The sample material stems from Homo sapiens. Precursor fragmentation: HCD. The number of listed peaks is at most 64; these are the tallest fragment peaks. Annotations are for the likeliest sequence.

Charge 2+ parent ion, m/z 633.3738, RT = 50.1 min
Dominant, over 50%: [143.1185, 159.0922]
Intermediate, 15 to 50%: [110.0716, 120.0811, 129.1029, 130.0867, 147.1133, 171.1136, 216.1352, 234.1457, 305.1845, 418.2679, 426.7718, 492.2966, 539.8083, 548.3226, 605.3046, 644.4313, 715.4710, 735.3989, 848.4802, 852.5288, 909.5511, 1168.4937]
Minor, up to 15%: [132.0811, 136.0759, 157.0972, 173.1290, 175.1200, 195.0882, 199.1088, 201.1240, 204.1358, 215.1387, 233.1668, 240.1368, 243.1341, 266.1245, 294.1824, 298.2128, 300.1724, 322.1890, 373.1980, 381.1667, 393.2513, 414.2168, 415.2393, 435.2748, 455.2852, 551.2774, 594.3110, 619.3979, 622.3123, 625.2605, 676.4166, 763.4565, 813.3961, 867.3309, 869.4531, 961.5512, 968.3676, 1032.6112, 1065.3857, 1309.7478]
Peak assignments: 147.1133 = y1, 234.1457 = y2, 305.1845 = y3, 418.2679 = y4, 644.4313 = y6, 715.4710 = y7, 852.5288 = y8, 426.7718 = y8^2, 909.5511 = y9, 455.2852 = y9^2, 548.3226 = y10^2, 171.1136 = b2, 414.2168 = b4, 551.2774 = b5, 622.3123 = b6, 735.3989 = b7, 848.4802 = b8, 961.5512 = b9, 1032.6112 = b10, 129.1029 = y1-18, 130.0867 = y1-17, 216.1352 = y2-18, 539.8083 = y10-17^2, 143.1185 = a2, 195.0882 = int(GH), 266.1245 = int(GHA), 298.2128 = int(ALL), 300.1724 = int(LW), 322.1890 = int(HAL), 381.1667 = int(WGH), 435.2748 = int(HALL), 110.0716 = imm(H), 159.0922 = imm(W)
Peptide call: GLWGHALLLASK
Confidence: almost certain
Alternatives: none
Molecular formula: C60H96N16O14 | Calculated monoisotopic mass: 1264.7292 Da | Taxon: Homo sapiens | Observed mass: 1264.733 Da | Order not shown by the fragments: G1-L2